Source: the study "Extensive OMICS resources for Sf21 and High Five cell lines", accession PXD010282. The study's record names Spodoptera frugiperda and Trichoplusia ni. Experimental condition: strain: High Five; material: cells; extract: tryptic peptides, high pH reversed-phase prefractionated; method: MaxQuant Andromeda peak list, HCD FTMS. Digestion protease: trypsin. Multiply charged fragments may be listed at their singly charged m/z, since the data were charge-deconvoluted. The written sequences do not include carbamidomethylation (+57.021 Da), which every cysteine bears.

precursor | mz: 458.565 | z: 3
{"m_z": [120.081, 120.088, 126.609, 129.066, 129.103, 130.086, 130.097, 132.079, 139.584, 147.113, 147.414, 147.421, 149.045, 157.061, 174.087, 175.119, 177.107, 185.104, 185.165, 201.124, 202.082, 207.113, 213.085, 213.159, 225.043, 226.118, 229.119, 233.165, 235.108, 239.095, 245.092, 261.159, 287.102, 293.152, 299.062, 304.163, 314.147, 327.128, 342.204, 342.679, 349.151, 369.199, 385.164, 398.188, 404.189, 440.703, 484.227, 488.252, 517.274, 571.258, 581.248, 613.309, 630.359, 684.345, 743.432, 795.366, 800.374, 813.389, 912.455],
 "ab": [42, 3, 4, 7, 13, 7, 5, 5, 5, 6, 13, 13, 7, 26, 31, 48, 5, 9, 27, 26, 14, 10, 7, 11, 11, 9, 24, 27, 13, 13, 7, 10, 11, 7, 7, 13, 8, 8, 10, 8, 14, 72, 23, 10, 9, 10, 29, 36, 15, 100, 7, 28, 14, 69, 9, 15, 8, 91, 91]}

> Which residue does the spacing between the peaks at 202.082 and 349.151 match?
The residue mass of phenylalanine (F) is 147.068, which matches the gap of 147.069.

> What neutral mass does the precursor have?
The neutral mass is 1372.673 Da, from (m/z − 1.00728) × 3.

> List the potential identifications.
1) NSFIVELSDGHR, confident

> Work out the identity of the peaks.
Imm-F (120.081) | a2 (174.087) | y1 (175.119) | y3^2+ (185.104) | IV-CO internal (185.165) | LS internal (201.124) | b2 (202.082) | SF-CO internal (207.113) | IV internal (213.159) | VE internal (229.119) | FI-CO internal (233.165) | SF internal (235.108) | FI internal (261.159) | IVE internal (342.204) | y6^2+ (342.679) | b3 (349.151) | y3 (369.199) | y7-H2O^2+ (398.188) | y4 (484.227) | y5 (571.258) | y6 (684.345) | y7-H2O (795.366) | y7 (813.389) | y8 (912.455)

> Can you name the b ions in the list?
b2 and b3.

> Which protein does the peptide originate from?
Active breakpoint cluster region-related protein isoform X1 (LOC118269121, A0A9R0DVN2, Spodoptera frugiperda), residues 701 to 712; it is shared, with other genes numbering 2.